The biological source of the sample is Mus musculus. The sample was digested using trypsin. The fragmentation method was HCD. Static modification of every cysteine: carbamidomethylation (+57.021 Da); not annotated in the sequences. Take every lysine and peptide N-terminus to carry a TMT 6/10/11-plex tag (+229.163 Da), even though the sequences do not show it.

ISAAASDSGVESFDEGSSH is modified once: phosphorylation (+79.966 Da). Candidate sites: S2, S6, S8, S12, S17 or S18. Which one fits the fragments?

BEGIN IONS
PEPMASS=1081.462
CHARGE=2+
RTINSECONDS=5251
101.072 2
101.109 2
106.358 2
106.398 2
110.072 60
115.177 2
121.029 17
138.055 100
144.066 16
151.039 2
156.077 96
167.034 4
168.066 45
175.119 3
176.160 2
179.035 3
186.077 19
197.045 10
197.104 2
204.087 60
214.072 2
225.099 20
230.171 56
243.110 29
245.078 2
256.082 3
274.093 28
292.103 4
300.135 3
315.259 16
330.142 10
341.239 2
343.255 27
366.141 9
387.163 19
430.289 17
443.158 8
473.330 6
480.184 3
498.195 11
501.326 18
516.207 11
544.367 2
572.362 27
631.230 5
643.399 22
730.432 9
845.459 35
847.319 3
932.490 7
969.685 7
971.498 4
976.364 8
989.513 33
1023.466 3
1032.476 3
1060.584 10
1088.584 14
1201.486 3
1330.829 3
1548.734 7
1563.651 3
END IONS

Evidence: b8 at 932.490, b9 at 989.513 and b10 at 1088.584. Fits S12. Does not fit S8. Evidence: y3 at 330.142, y4 at 387.163 and y5 at 516.207. Fits S12. Does not fit S17. b7 at 845.459, b9 at 989.513 and b10 at 1088.584 will fit S12 but will not fit S6. The modification is placed on S12, which gives ISAAASDSGVES(+79.97)FDEGSSH.

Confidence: near certain, 99%
Explained peaks:
y1 +H: 156.08
y2 +S: 243.11
y3 +S: 330.14
y4 +G: 387.16
y5 +E: 516.21
y6 +D: 631.23
b1 +I: 343.26
b2 +S: 430.29
b3 +A: 501.33
b4 +A: 572.36
b5 +A: 643.40
b6 +S: 730.43
b7 +D: 845.46
b8 +S: 932.49
b9 +G: 989.51
b10 +V: 1088.58
y2-H2O: 225.10
y5-H2O: 498.20
y8-H3PO4: 847.32
y9-H3PO4: 976.36
b9-H2O: 971.50
b14-H3PO4: 1548.73
a1: 315.26
a3: 473.33
a4: 544.37
a10: 1060.58
precursor-H3PO4(2+): 1032.48
DE internal: 245.08
Imm-H: 110.07
whole tag: 230.17